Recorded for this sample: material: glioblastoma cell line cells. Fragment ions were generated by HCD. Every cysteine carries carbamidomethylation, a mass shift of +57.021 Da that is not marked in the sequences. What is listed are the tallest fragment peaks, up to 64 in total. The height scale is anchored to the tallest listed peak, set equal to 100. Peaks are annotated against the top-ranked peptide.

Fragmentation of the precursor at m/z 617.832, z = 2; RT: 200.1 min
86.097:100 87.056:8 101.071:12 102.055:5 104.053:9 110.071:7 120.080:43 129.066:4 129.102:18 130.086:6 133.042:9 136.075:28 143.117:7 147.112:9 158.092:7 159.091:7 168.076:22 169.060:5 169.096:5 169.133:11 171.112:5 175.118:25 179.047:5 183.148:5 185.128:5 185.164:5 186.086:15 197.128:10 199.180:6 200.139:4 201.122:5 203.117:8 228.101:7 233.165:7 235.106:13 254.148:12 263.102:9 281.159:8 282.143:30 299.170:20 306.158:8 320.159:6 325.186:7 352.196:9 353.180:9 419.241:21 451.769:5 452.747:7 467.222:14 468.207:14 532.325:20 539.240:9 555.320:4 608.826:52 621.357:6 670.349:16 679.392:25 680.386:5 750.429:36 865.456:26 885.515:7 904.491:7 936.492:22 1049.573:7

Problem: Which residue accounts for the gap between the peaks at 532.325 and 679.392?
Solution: gap=147.067; residue=phenylalanine (F); residue mass=147.068

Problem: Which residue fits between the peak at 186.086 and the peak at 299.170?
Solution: A gap of 113.084 fits leucine or isoleucine (L/I), residue mass 113.084.

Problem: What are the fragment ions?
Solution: {"L/I immonium": 86.097, "p-H2O++": 608.826, "F immonium": 120.080, "y6": 750.429, "b3-NH3": 282.143, "y7": 865.456, "y5": 679.392, "y1": 175.118, "y8": 936.492, "b2-H2O": 168.076, "y3": 419.241, "b3": 299.170, "y4": 532.325, "b2": 186.086, "b5-NH3": 468.207, "b5-H2O": 467.222, "a1": 101.071, "M immonium": 104.053, "b4-NH3": 353.180, "b4-H2O": 352.196, "b6-NH3": 539.240, "y2": 306.158, "b3-H2O": 281.159, "y9": 1049.573, "internal GL-CO": 143.117, "a2": 158.092, "internal GL": 171.112, "b2-NH3": 169.060, "internal LA": 185.128}

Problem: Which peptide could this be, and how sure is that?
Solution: {"QGLADAFILMR": "firm"}

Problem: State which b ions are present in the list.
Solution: b2 and b3.

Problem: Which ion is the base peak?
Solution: The annotation at m/z 86.097 is L/I immonium, which stands for the immonium ion of leucine or isoleucine.

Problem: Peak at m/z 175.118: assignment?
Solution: m/z 175.118: y1, the last residue (R), charge 1+.

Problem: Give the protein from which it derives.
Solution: Ribonucleoside-diphosphate reductase large subunit (RRM1, P23921), residues 506 to 516.